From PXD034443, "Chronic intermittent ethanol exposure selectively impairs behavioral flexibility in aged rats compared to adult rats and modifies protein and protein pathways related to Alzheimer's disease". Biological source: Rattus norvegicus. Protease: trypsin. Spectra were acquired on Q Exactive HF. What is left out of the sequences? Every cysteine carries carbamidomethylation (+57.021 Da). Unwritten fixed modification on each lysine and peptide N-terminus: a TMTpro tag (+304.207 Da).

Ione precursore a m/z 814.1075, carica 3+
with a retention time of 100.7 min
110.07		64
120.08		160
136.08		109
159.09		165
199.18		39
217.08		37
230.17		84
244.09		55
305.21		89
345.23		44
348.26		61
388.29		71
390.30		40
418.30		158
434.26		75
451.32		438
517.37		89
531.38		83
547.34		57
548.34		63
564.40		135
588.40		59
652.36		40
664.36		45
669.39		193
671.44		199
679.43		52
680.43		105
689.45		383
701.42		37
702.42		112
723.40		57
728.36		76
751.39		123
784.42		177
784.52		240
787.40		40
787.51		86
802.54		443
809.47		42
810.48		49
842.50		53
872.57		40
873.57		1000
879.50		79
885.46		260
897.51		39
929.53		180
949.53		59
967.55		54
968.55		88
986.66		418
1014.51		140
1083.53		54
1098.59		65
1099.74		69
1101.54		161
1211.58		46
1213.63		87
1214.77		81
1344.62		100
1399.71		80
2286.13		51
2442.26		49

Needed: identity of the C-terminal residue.
Lysine, K.

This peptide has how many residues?
Residue count: 15.

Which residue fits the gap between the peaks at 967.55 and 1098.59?
The difference is 131.04, which corresponds to methionine (M), residue mass 131.04.

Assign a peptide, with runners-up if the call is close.
* LVYESAMNWISYDLK, confident

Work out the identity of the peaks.
y1 451.32, y2 564.40, y3 679.43, y4 842.50, y5 929.53, b1 418.30, b2 517.37, b3 680.43, b4 809.47, b6 967.55, b7 1098.59, b6-H2O 949.53, a1 390.30, imm. Y 136.08, imm. W 159.09, cleaved tag 305.21

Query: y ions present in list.
y1, y2, y3, y4 and y5.